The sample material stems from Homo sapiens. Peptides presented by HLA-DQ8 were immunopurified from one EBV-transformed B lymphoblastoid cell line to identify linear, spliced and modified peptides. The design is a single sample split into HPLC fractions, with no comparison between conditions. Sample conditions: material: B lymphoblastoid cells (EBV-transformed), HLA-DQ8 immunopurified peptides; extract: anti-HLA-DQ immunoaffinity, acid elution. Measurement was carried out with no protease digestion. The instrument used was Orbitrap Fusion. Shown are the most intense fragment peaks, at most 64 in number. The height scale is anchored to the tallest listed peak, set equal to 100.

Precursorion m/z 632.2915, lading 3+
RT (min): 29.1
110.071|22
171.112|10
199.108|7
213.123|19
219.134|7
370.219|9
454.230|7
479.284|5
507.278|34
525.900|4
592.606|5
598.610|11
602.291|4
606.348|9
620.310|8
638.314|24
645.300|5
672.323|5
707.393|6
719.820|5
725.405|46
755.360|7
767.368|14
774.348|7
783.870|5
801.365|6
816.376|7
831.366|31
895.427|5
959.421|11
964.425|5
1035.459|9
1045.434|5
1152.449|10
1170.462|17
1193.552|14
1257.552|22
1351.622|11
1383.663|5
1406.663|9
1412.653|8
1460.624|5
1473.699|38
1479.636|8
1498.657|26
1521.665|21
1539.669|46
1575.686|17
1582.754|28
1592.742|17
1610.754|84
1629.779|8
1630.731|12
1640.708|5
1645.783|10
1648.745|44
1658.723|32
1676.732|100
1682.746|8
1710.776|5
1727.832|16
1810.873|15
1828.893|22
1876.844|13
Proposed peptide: PSPPSTAPGGSGAGEERM[Oxidation]PP
Est. probability: 90%
Mods: oxidation on M18
Share of listed intensity explained: 18%
Backbone bonds with an ion: 7 of 19
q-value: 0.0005
Source protein: Interleukin-2 receptor subunit beta (IL2RB, P14784)
Taxon: Homo sapiens
Annotated peaks: 213.123 y2+ | 638.314 b7+ | 645.300 y5+ | 767.368 y7-CH4SO+ | 774.348 y6+ | 831.366 y7+ | 895.427 y9-CH4SO+ | 959.421 y9+ | 1193.552 y13-CH4SO+ | 1257.552 y13+ | 1498.657 y16-H2O+ | 1682.746 b18+ | 1710.776 y18+